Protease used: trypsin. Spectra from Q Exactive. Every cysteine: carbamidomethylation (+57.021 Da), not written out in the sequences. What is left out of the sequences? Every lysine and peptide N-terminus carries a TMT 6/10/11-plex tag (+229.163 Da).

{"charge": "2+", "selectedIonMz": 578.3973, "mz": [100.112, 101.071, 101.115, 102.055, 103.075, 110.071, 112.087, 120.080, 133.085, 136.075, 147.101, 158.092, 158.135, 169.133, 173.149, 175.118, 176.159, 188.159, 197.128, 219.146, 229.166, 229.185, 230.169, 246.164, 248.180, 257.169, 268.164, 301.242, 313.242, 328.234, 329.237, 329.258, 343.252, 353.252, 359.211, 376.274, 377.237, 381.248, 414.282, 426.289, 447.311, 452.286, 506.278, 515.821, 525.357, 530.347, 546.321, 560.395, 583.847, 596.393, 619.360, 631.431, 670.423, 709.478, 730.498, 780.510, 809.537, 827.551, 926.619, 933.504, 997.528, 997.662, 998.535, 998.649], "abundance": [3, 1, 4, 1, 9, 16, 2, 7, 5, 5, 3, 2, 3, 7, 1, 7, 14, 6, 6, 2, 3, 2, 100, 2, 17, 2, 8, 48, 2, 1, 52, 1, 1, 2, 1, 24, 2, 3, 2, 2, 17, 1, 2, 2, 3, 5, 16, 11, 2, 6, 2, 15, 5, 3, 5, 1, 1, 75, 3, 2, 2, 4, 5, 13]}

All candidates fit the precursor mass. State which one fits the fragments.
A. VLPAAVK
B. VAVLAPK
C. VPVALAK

Choice C (VPVALAK). How many b and y ions does each candidate match? 5 for A, 5 for B and 13 for C.

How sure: 0.99
Fragment ions: 169.133 = int(PV-CO); 197.128 = int(PV); 230.169 = tag ion; 268.164 = int(PVA); 301.242 = a(1); 329.237 = b(1); 376.274 = y(1); 381.248 = int(PVAL); 414.282 = y(6)^2; 426.289 = b(2); 447.311 = y(2); 452.286 = int(PVALA); 525.357 = b(3); 560.395 = y(3); 596.393 = b(4); 631.431 = y(4); 709.478 = b(5); 730.498 = y(5); 780.510 = b(6); 827.551 = y(6)